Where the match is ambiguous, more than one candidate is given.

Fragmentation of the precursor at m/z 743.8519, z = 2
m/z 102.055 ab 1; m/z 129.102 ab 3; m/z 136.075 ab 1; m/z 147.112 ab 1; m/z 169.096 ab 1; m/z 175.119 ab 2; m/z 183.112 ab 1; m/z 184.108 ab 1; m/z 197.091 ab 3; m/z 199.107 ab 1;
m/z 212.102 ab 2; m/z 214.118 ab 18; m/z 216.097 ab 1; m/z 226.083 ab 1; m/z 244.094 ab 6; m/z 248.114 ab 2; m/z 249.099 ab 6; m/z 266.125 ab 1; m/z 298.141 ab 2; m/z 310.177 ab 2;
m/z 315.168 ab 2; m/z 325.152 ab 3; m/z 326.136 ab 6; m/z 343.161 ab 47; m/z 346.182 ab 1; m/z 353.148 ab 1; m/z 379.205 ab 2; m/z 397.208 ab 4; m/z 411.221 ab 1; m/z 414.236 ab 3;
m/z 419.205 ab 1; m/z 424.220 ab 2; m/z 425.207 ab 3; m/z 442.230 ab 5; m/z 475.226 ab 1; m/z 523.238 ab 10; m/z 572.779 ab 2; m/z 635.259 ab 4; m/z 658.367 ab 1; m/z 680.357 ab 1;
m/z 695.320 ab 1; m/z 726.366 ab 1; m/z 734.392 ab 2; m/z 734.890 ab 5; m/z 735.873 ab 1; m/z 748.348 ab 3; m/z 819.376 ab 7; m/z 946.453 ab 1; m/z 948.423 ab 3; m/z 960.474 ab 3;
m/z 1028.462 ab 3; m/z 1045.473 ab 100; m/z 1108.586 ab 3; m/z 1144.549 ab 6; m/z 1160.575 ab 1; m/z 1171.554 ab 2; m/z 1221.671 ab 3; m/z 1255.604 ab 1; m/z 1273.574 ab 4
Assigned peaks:
ion	m/z
E immonium	102.055
y1	175.119
b2-NH3	197.091
b2	214.118
NE-CO internal	216.097
NE-H2O internal	226.083
NE internal	244.094
PEA internal	298.141
a3	315.168
b3-H2O	325.152
b3-NH3	326.136
b3	343.161
y3	346.182
VPEA internal	397.208
PEAL internal	411.221
a4	414.236
b4-H2O	424.220
b4-NH3	425.207
b4	442.230
y4	475.226
y9++	523.238
y10++	572.779
y5	635.259
y6	748.348
y7	819.376
y8	948.423
y9-NH3	1028.462
y9	1045.473
y10	1144.549
y11	1273.574
Proposed sequence: VNEVPEALC[Carbamidomethyl]ENGR (secure, 99%)
Monoisotopic mass: 1485.6882 Da
Share of listed intensity explained: 82%
Backbone bonds with an ion: 10 of 12
Protein match: Beta-defensin 127 (DEFB127, Q9H1M4)
Location: 39-51
Order taken from the database: V1-N2, N11-G12

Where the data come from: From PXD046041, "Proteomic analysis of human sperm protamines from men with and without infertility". Sampled organism(s): Homo sapiens. The study assesses protamine isoforms and post-translational modifications in human sperm to find how they differ in infertile men with reduced sperm motility or low sperm count. Sperm from fertile normozoospermic men, infertile asthenozoospermic men and infertile oligoasthenoteratozoospermic men were analysed by top-down and bottom-up LC-MS. These bottom-up runs digest gel-isolated protamine bands with trypsin, chymotrypsin or elastase. The sample: material: sperm; extract: acid-extracted protamines, gel bands of protamine 1 and 2. Digestion protease: trypsin. The experiment used Orbitrap Fusion Lumos as its mass spectrometer.